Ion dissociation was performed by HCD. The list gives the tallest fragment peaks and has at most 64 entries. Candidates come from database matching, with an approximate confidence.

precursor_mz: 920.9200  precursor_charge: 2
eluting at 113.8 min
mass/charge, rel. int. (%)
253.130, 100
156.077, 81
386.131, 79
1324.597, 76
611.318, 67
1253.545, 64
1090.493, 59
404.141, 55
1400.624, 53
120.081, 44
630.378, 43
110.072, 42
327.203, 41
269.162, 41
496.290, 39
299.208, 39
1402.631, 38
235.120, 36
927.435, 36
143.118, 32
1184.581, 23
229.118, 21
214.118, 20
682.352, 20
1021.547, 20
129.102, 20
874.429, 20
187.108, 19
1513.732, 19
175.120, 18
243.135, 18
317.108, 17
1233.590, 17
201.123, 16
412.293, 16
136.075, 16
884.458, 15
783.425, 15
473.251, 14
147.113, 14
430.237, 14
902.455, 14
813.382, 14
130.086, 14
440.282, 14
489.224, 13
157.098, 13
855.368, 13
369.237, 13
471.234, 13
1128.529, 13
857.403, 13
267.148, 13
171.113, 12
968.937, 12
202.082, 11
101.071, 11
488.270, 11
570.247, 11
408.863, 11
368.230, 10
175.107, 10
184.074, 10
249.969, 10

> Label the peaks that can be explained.
H immonium 110.072 | Y immonium 136.075 | AV-CO internal 143.118 | y1 156.077 | AV internal 171.113 | SL internal 201.123 | SN internal 202.082 | y2 269.162 | b3 317.108 | y3 368.230 | b4-H2O 386.131 | b4 404.141 | y5 496.290 | b6-H2O 570.247 | y6 611.318 | y7 682.352 | y8 813.382 | y9 927.435 | y10 1090.493 | y11 1253.545 | y12 1324.597

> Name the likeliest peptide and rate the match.
DSNSLAYYNMAN[+0.9840]GAVIH
Confidence: very strong, 99%

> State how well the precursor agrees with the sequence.
Error in ppm: +8.5 (calculated m/z 920.9122).

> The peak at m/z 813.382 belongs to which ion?
The signal at m/z 813.382 corresponds to y8, namely the last 8 residues (MANGAVIH), charge 1+.

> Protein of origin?
Splicing factor 3A subunit 1 (SF3A1, Q15459), residues 766 to 782.